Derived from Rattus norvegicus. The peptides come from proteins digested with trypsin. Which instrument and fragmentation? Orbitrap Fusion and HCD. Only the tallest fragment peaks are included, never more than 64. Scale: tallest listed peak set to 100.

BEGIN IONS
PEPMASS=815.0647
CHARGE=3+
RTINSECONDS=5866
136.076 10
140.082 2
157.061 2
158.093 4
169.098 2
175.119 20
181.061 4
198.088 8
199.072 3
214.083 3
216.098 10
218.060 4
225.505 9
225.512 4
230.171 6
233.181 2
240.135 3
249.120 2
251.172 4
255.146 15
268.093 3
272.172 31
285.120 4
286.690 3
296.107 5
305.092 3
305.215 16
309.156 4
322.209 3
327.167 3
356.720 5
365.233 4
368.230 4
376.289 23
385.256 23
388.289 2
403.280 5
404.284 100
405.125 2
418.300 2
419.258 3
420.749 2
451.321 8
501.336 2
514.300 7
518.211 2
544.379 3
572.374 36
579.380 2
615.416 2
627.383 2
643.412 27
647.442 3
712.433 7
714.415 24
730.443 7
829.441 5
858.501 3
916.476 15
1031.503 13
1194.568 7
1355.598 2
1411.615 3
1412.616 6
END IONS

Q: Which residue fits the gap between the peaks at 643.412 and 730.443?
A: A gap of 87.031 fits serine (S), residue mass 87.032.

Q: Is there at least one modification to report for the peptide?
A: Yes. On the peptide: a TMTpro tag on the N-terminus and carbamidomethylation on C10.

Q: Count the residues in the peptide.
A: Its length is 20 residues.

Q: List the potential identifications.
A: {"(+304.21)-VPAASQSSGC(+57.02)YDSDSLELPR": "very strong, 99%"}

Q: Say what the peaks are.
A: b(1) 404.284; b(3) 572.374; y(2) 272.172; b(4) 643.412; y(6) 714.415; a(1) 376.289; y(3) 385.256; y(1) 175.119; tag ion 305.215; y(8) 916.476; y(2)-NH3 255.146; y(9) 1031.503; Y immonium 136.076; int(SQ) 216.098; int(SQ-H2O) 198.088; b(5)-H2O 712.433; b(5) 730.443; y(4) 514.300; y(10) 1194.568; y(7) 829.441; y(1)-NH3 158.093; int(GC(+57.02)) 218.060; y(3)-NH3 368.230; a(3) 544.379; b(6) 858.501; int(SGC(+57.02)) 305.092; int(PAAS) 327.167; y(12) 1411.615; int(PAA) 240.135; a(4) 615.416; int(PA) 169.098; b(2) 501.336; y(5) 627.383; int(DSDS) 405.125

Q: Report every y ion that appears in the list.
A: y1, y2, y3, y4, y5, y6, y7, y8, y9, y10 and y12.

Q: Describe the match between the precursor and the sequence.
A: The error is +2.7 ppm relative to the theoretical m/z of 815.0625.

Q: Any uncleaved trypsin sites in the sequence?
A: None present.

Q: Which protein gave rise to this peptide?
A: F-box protein 41 (Fbxo41, A0A0G2K9A9), residues 405 to 424.